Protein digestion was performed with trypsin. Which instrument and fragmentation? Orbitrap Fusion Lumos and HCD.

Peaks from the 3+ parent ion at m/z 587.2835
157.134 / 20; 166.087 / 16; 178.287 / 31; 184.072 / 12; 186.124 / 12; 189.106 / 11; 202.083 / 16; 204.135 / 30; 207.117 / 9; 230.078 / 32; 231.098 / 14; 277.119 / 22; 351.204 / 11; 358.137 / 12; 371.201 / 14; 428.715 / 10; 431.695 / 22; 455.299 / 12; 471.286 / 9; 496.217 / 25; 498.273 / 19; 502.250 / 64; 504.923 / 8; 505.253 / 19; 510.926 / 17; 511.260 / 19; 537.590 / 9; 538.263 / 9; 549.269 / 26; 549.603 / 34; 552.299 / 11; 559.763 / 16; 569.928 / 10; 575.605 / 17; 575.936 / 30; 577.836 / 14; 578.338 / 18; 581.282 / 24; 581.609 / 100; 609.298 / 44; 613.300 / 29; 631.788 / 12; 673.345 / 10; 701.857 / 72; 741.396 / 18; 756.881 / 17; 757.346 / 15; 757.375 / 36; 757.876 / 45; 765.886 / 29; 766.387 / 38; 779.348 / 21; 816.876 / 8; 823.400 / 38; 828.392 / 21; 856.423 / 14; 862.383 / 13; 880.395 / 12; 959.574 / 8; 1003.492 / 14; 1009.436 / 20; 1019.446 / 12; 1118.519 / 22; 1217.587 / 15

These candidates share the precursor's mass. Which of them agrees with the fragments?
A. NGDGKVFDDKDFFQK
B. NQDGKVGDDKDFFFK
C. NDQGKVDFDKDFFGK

C - NDQGKVDFDKDFFGK. The number of matched b and y ions is 1 for A, 8 for B and 23 for C.

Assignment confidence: 99%
Interpreted peaks: 581.609 = precursor-NH3+++, 701.857 = y12++, 502.250 = y8++, 757.876 = y13-NH3++ iso1, 609.298 = y10++, 823.400 = y14++, 766.387 = y13++ iso1, 757.375 = y13-NH3++, 549.603 = y14+++ iso1, 230.078 = b2, 204.135 = y2, 765.886 = y13++, 613.300 = y5, 549.269 = y14+++, 581.282 = precursor-H2O+++, 1118.519 = y9, 498.273 = y4, 511.260 = y13+++ iso1, 741.396 = y6, 756.881 = y13-H2O++, 510.926 = y13+++, 202.083 = a2, 559.763 = y9++, 757.346 = b7, 1217.587 = y10, 371.201 = y6++, 856.423 = y7, 1003.492 = y8, 1019.446 = b9, 358.137 = b3, 186.124 = y2-H2O, 631.788 = b11++, 351.204 = y3, 673.345 = y11++, 428.715 = y7++